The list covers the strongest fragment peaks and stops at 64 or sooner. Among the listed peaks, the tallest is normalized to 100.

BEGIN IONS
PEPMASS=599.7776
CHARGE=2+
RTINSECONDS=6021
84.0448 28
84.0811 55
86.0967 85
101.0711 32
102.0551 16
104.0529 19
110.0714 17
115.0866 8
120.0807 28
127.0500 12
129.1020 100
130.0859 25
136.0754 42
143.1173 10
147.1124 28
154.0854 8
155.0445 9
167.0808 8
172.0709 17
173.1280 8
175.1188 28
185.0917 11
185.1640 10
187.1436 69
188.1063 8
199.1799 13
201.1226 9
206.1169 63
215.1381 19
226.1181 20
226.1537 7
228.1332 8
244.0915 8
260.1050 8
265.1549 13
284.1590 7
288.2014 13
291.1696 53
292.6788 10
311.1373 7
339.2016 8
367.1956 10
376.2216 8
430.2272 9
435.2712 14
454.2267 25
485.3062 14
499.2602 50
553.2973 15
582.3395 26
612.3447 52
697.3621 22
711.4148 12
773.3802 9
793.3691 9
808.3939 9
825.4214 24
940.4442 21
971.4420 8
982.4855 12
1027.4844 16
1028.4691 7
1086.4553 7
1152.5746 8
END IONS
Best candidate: GNSDQDFFLR, very strong, 99%
Monoisotopic mass: 1197.5415 Da | Bonds covered: 8 of 9 | Order not fixed by the main ion series: G1-N2
Peak identities: 86.0967 imm L/I, 101.0711 imm Q, 120.0807 imm F, 84.0448 imm Q-NH3, 175.1188 y(1), 582.3395 y(4), 825.4214 y(6), 697.3621 y(5), 940.4442 y(7), 172.0709 b(2), 1027.4844 y(8), 435.2712 y(3), 288.2014 y(2), 808.3939 y(6)-NH3, 155.0445 b(2)-NH3

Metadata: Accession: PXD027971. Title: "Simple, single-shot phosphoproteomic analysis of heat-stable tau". The study covers Macaca mulatta and Rattus norvegicus. Experimental condition: material: dorsolateral prefrontal cortex; time: 19.5 years of age; age group: aged, low tau phosphorylation; extract: heat-stable fraction, total lysate (unenriched). enzyme=trypsin. Recorded on Q Exactive.